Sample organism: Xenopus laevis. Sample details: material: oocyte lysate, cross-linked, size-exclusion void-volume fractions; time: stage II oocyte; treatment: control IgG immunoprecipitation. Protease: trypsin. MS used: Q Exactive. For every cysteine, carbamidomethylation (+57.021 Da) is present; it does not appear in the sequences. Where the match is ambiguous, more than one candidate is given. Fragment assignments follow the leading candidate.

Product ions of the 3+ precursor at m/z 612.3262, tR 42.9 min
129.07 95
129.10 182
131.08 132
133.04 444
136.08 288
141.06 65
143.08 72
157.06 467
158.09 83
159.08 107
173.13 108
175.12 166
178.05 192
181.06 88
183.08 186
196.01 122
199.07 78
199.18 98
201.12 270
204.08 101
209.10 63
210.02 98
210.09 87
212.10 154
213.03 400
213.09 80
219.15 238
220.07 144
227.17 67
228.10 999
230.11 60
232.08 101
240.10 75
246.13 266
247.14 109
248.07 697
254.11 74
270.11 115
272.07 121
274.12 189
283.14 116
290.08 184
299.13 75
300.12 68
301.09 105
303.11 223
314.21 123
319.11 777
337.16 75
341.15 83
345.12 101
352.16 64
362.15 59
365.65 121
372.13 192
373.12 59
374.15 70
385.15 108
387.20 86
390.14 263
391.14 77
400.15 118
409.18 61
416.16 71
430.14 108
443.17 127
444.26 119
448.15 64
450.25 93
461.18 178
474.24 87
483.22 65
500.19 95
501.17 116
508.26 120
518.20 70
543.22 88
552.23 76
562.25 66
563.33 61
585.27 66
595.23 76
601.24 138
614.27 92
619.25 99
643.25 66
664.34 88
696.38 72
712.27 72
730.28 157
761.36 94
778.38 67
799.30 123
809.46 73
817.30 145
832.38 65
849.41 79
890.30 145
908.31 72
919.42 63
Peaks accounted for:
136.08 imm(Y)
219.15 a2+
175.12 y1+
508.26 y4+
444.26 y4-CH4SO+
247.14 b2+
664.34 y6-CH4SO+
158.09 y1-NH3+
849.41 y8-CH4SO+
809.46 b8+
696.38 b7+
778.38 y7-CH4SO+
409.18 y3+
Call: VFLGAHALLANGYVM[Oxidation]SR
Certainty: 0.90
Alternative assignments: none found
Molecular formula: C83H131N23O22S; Matched intensity: 11%; Bond coverage: 6 of 16; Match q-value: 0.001; Precursor neutral mass: 1833.957 Da; Residues whose order the peaks leave open: V1-F2, L3-A7, L9-Y13, M15-S16